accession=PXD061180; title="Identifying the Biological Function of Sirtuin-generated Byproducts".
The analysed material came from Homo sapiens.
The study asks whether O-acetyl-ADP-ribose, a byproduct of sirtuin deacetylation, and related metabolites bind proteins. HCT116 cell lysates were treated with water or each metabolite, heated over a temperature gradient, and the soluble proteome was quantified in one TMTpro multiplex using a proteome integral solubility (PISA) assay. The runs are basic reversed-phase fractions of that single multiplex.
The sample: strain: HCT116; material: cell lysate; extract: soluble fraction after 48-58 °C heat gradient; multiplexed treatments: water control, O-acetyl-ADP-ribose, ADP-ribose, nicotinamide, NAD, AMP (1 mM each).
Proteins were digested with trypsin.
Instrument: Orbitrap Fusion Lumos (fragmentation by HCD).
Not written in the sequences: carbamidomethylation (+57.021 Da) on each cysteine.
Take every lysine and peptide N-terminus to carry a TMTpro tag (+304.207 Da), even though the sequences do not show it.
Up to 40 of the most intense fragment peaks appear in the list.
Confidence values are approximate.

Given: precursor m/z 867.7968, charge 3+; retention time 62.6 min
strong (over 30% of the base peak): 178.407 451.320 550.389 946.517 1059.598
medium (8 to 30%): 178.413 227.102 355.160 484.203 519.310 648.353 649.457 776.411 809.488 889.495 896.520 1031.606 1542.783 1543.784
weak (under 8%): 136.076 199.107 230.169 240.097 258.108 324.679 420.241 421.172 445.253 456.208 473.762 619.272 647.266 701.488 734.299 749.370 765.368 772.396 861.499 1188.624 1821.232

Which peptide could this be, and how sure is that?
DVEQLGIPEQEYSCVVK
Confidence in the match: 98%
Alternatives: none close

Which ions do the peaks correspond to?
y1 = 451.320; y2 = 550.389; y3 = 649.457; y4 = 809.488; y5 = 896.520; y7 = 1188.624; b1 = 420.241; b2 = 519.310; b3 = 648.353; b4 = 776.411; b5 = 889.495; b6 = 946.517; b7 = 1059.598; a5 = 861.499; a7 = 1031.606; int PE-CO = 199.107; int PE = 227.102; int EQ-H2O = 240.097; int EQ = 258.108; int PEQ = 355.160; int QEY = 421.172; int PEQE = 484.203; int PEQEY = 647.266; int PEQEYS = 734.299; imm Y = 136.076

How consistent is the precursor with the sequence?
That is an error of +1.3 ppm, since the calculated m/z is 867.7957.

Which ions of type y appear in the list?
y1, y2, y3, y4, y5 and y7.

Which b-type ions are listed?
b1, b2, b3, b4, b5, b6 and b7.